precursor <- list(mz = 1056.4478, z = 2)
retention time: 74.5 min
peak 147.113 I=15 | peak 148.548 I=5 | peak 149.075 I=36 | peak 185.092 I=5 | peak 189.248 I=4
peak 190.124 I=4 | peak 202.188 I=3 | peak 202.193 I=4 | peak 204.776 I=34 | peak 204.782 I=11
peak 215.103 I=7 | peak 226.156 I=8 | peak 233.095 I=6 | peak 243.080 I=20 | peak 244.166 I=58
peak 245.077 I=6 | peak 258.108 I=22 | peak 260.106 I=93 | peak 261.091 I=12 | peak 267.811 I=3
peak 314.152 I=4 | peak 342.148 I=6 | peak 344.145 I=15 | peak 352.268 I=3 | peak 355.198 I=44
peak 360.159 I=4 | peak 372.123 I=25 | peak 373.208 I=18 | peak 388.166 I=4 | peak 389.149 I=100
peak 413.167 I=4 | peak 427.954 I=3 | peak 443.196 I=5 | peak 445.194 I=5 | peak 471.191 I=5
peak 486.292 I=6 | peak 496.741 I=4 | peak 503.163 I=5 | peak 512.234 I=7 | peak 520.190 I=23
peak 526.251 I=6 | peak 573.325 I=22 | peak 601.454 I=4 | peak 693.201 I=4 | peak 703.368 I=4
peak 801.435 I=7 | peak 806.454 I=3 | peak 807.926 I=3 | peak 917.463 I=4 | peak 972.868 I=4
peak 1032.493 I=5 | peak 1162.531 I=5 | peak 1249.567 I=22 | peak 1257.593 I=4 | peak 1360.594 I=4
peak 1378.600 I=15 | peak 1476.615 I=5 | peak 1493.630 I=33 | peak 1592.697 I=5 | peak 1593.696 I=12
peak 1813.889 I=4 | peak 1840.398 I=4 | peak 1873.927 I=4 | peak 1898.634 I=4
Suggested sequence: MQEMVDESMDDVESIEPK (99%)
PTMs: none; Elemental formula: C85H138N20O36S3; Intensity explained: 74%; Backbone bonds with an ion: 13 of 17; Observed mass: 2110.881 Da; Residues whose order the peaks leave open: M1-Q2, M9-D11, V12-E13
Annotation:
peak 147.113 I=15 y_1 | peak 148.548 I=5 unassigned | peak 149.075 I=36 unassigned | peak 185.092 I=5 unassigned | peak 189.248 I=4 unassigned
peak 190.124 I=4 unassigned | peak 202.188 I=3 unassigned | peak 202.193 I=4 unassigned | peak 204.776 I=34 unassigned | peak 204.782 I=11 unassigned
peak 215.103 I=7 int. VD | peak 226.156 I=8 y_2-H2O | peak 233.095 I=6 int. EM-CO | peak 243.080 I=20 b_2-NH3 | peak 244.166 I=58 y_2
peak 245.077 I=6 int. DE | peak 258.108 I=22 int. QE | peak 260.106 I=93 b_2 | peak 261.091 I=12 int. EM | peak 267.811 I=3 unassigned
peak 314.152 I=4 unassigned | peak 342.148 I=6 int. EMV-H2O | peak 344.145 I=15 int. VDE | peak 352.268 I=3 unassigned | peak 355.198 I=44 y_3-H2O
peak 360.159 I=4 int. EMV | peak 372.123 I=25 b_3-NH3 | peak 373.208 I=18 y_3 | peak 388.166 I=4 unassigned | peak 389.149 I=100 b_3
peak 413.167 I=4 unassigned | peak 427.954 I=3 unassigned | peak 443.196 I=5 unassigned | peak 445.194 I=5 unassigned | peak 471.191 I=5 unassigned
peak 486.292 I=6 y_4 | peak 496.741 I=4 unassigned | peak 503.163 I=5 b_4-NH3 | peak 512.234 I=7 unassigned | peak 520.190 I=23 b_4
peak 526.251 I=6 unassigned | peak 573.325 I=22 y_5 | peak 601.454 I=4 unassigned | peak 693.201 I=4 unassigned | peak 703.368 I=4 unassigned
peak 801.435 I=7 y_7 | peak 806.454 I=3 unassigned | peak 807.926 I=3 unassigned | peak 917.463 I=4 unassigned | peak 972.868 I=4 unassigned
peak 1032.493 I=5 unassigned | peak 1162.531 I=5 y_10 | peak 1249.567 I=22 y_11 | peak 1257.593 I=4 unassigned | peak 1360.594 I=4 y_12-H2O
peak 1378.600 I=15 y_12 | peak 1476.615 I=5 y_13-NH3 | peak 1493.630 I=33 y_13 | peak 1592.697 I=5 y_14 | peak 1593.696 I=12 unassigned
peak 1813.889 I=4 unassigned | peak 1840.398 I=4 unassigned | peak 1873.927 I=4 unassigned | peak 1898.634 I=4 unassigned

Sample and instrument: Digestion: trypsin. The data come from Q Exactive.